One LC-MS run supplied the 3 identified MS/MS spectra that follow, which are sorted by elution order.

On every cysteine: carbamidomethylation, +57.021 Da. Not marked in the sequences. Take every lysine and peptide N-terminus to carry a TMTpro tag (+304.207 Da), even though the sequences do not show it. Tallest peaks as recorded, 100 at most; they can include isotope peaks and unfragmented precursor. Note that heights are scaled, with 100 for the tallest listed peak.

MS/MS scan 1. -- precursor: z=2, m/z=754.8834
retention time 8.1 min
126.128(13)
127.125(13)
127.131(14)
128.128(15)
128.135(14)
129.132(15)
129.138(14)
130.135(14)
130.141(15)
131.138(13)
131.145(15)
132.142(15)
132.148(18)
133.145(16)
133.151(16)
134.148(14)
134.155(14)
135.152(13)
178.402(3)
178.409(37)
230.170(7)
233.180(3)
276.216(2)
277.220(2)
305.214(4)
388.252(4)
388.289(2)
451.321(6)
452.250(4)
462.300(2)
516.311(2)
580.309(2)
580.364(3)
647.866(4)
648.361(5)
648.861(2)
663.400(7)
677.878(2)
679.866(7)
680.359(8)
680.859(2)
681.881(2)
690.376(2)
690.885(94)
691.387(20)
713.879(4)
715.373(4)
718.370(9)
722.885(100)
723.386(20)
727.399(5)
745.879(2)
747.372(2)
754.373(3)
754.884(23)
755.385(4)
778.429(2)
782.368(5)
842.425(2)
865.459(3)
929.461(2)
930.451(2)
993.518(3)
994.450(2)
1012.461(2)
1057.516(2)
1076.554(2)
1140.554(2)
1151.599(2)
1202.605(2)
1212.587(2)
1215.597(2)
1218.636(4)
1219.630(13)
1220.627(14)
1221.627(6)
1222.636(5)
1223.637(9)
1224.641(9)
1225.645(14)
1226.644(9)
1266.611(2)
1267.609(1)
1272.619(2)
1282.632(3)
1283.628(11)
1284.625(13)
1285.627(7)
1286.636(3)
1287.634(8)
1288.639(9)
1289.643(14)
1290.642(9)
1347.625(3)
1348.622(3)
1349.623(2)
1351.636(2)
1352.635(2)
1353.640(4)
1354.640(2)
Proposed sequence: M(ox)QSDM(ox)EK
Confidence: good
Interpreted peaks: {"451.321": "y1", "580.364": "y2", "727.399": "y3", "842.425": "y4", "929.461": "y5", "1057.516": "y6", "452.250": "b1", "580.309": "b2", "782.368": "b4", "663.400": "y3-CH4SO", "778.429": "y4-CH4SO", "865.459": "y5-CH4SO", "993.518": "y6-CH4SO", "516.311": "b2-CH4SO", "718.370": "b4-CH4SO", "994.450": "b6-CH4SO", "754.373": "a4", "722.885": "parent-CH4SO^2+", "745.879": "parent-H2O^2+", "754.884": "parent^2+", "305.214": "cleaved tag", "126.128": "tag reporter", "127.125": "tag reporter", "127.131": "tag reporter", "128.128": "tag reporter", "128.135": "tag reporter", "129.132": "tag reporter", "129.138": "tag reporter", "130.135": "tag reporter", "130.141": "tag reporter", "131.138": "tag reporter", "131.145": "tag reporter", "132.142": "tag reporter", "132.148": "tag reporter", "133.145": "tag reporter", "133.151": "tag reporter", "134.148": "tag reporter", "134.155": "tag reporter", "135.152": "tag reporter", "723.386": "parent-CH4SO^2+ 13C", "755.385": "parent^2+ 13C"}

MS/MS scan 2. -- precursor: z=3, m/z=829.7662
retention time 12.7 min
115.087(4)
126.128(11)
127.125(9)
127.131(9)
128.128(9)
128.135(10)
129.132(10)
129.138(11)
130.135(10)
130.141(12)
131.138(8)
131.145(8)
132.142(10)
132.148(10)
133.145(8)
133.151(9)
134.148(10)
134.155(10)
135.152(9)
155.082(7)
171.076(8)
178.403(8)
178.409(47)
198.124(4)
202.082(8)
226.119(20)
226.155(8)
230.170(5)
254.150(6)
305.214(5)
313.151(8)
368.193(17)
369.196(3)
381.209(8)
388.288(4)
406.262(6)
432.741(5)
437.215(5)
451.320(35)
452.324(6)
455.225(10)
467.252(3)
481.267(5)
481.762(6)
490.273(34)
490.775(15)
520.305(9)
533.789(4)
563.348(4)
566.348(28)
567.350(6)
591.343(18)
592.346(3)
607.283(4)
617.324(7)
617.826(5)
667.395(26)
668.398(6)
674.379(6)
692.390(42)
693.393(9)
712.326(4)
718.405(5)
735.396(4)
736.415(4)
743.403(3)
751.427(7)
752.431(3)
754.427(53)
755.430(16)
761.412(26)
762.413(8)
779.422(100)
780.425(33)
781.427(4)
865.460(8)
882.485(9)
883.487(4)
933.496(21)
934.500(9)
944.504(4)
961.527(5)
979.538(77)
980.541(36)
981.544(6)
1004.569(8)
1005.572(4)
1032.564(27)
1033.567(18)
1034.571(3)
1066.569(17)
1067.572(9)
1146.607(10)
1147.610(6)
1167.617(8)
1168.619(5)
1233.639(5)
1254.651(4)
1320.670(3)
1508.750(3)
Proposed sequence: TNATSPGVNSSTSPQSTDK
Confidence: firm
Interpreted peaks: {"451.320": "y1", "566.348": "y2", "667.395": "y3", "754.427": "y4", "882.485": "y5", "979.538": "y6", "490.273": "y6^2+", "1066.569": "y7", "533.789": "y7^2+", "1167.617": "y8", "1254.651": "y9", "406.262": "b1", "520.305": "b2", "591.343": "b3", "692.390": "b4", "779.422": "b5", "933.496": "b7", "1032.564": "b8", "1146.607": "b9", "1233.639": "b10", "1320.670": "b11", "1508.750": "b13", "736.415": "y4-H2O", "865.460": "y5-NH3", "432.741": "y5-H2O^2+", "961.527": "y6-H2O", "481.267": "y6-H2O^2+", "481.762": "y6-NH3^2+", "674.379": "b4-H2O", "761.412": "b5-H2O", "563.348": "a3", "751.427": "a5", "1004.569": "a8", "155.082": "internal PG", "198.124": "internal PQ-CO", "202.082": "internal NS", "226.119": "internal PQ", "254.150": "internal PGV", "313.151": "internal SPQ", "368.193": "internal PGVN", "455.225": "internal PGVNS", "305.214": "cleaved tag", "126.128": "tag reporter", "127.125": "tag reporter", "127.131": "tag reporter", "128.128": "tag reporter", "128.135": "tag reporter", "129.132": "tag reporter", "129.138": "tag reporter", "130.135": "tag reporter", "130.141": "tag reporter", "131.138": "tag reporter", "131.145": "tag reporter", "132.142": "tag reporter", "132.148": "tag reporter", "133.145": "tag reporter", "133.151": "tag reporter", "134.148": "tag reporter", "134.155": "tag reporter", "135.152": "tag reporter", "369.196": "internal PGVN 13C", "452.324": "y1 13C", "490.775": "y6^2+ 13C", "567.350": "y2 13C", "592.346": "b3 13C", "668.398": "y3 13C", "693.393": "b4 13C", "752.431": "a5 13C", "755.430": "y4 13C", "762.413": "b5-H2O 13C", "780.425": "b5 13C", "781.427": "b5 13C2", "883.487": "y5 13C", "934.500": "b7 13C", "980.541": "y6 13C", "981.544": "y6 13C2", "1005.572": "a8 13C", "1033.567": "b8 13C", "1034.571": "b8 13C2", "1067.572": "y7 13C", "1147.610": "b9 13C", "1168.619": "y8 13C"}

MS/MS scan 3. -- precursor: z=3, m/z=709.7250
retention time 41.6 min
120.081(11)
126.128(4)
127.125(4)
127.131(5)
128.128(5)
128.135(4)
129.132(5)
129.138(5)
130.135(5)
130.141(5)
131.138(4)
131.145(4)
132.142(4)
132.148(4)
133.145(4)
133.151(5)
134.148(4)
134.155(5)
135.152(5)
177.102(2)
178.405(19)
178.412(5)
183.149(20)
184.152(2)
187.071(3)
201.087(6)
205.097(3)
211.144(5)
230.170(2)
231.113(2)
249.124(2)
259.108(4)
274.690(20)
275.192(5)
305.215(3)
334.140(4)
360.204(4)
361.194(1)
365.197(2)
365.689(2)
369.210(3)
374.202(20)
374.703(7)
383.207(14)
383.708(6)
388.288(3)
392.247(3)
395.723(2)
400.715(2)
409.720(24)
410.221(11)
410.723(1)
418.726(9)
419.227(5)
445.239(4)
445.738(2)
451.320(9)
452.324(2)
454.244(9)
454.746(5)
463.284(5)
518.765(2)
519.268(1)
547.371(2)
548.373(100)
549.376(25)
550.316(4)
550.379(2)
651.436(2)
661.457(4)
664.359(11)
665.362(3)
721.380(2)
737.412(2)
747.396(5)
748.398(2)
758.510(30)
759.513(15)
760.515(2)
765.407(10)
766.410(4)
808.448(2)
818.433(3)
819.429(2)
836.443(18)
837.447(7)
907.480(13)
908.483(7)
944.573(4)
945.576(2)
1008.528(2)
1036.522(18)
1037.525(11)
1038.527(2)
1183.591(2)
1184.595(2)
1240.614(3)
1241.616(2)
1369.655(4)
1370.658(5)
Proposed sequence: SASNTAAEFGEPLPK
Confidence: firm
Interpreted peaks: {"451.320": "y1", "548.373": "y2", "274.690": "y2^2+", "661.457": "y3", "758.510": "y4", "944.573": "y6", "392.247": "b1", "463.284": "b2", "550.316": "b3", "664.359": "b4", "765.407": "b5", "836.443": "b6", "907.480": "b7", "1036.522": "b8", "1183.591": "b9", "1240.614": "b10", "1369.655": "b11", "747.396": "b5-H2O", "818.433": "b6-H2O", "737.412": "a5", "808.448": "a6", "1008.528": "a8", "177.102": "internal FG-CO", "183.149": "internal PL-CO", "187.071": "internal GE", "201.087": "internal AE", "205.097": "internal FG", "211.144": "internal PL", "334.140": "internal EFG", "120.081": "Imm-F", "305.215": "cleaved tag", "126.128": "tag reporter", "127.125": "tag reporter", "127.131": "tag reporter", "128.128": "tag reporter", "128.135": "tag reporter", "129.132": "tag reporter", "129.138": "tag reporter", "130.135": "tag reporter", "130.141": "tag reporter", "131.138": "tag reporter", "131.145": "tag reporter", "132.142": "tag reporter", "132.148": "tag reporter", "133.145": "tag reporter", "133.151": "tag reporter", "134.148": "tag reporter", "134.155": "tag reporter", "135.152": "tag reporter", "184.152": "internal PL-CO 13C", "275.192": "y2^2+ 13C", "452.324": "y1 13C", "549.376": "y2 13C", "550.379": "y2 13C2", "665.362": "b4 13C", "748.398": "b5-H2O 13C", "759.513": "y4 13C", "760.515": "y4 13C2", "766.410": "b5 13C", "837.447": "b6 13C", "908.483": "b7 13C", "945.576": "y6 13C", "1037.525": "b8 13C", "1038.527": "b8 13C2", "1184.595": "b9 13C", "1241.616": "b10 13C", "1370.658": "b11 13C"}

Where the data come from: Source species: Homo sapiens. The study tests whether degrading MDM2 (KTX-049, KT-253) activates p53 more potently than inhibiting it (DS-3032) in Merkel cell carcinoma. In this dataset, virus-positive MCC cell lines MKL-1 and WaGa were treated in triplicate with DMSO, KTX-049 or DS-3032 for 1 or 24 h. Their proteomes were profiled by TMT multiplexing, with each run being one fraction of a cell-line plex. Enzymatic digestion was performed using trypsin. Acquisition: HCD on Orbitrap Fusion Lumos.